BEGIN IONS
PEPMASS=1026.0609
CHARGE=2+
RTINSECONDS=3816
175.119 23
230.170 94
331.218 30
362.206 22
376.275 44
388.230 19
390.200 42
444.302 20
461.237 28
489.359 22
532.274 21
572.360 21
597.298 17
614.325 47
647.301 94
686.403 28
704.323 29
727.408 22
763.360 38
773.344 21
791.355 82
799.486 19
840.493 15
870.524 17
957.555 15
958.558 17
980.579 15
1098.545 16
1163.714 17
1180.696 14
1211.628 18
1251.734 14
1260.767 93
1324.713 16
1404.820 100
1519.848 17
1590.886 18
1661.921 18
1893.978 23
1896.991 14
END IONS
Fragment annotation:
y13: 1404.820
b4: 647.301
intact tag: 230.170
y11: 1260.767
b6: 791.355
y5: 614.325
b1: 390.200
a6: 763.360
b5: 704.323
b2: 461.237
y1: 175.119
y6: 727.408
a1: 362.206
b6-H2O: 773.344
b3: 532.274
y3: 388.230
y15: 1590.886
y16: 1661.921
b10: 1211.628
y5-NH3: 597.298
y10: 1163.714
y14: 1519.848
b11: 1324.713
b9: 1098.545
y7: 840.493
Sequence: (+229.16)-C(+57.02)AADGSPPLLLLPENVR (confidence 0.99)
Matched intensity: 75%
Backbone bonds with an ion: 13 of 16
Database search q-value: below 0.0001
Order not shown by the fragments: P8-L9, P13-E14, N15-V16
Probable second peptide in the scan: (+229.16)-TIQNLASIQSFQIK(+229.16), 2+, precursor 1025.11. Ions: y1 376.275, b2 444.302, y2 489.359, b3 572.360, b4 686.403, b5 799.486, b6 870.524, b7 957.555

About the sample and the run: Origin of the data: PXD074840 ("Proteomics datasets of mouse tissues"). The material is from Mus musculus. Tissue lysis in RIPA, acetone precipitation, trypsin digestion, TMT11plex labelling, ZIC-HILIC glycopeptide enrichment; Vanquish Neo nanoLC, Orbitrap Exploris 240, DDA stepped HCD. The sample: strain: C57BL/6N; sex: male and female mixed in TMT set. Protein cleavage by trypsin. Tandem mass spectra were obtained on Orbitrap Exploris 240 by means of HCD fragmentation.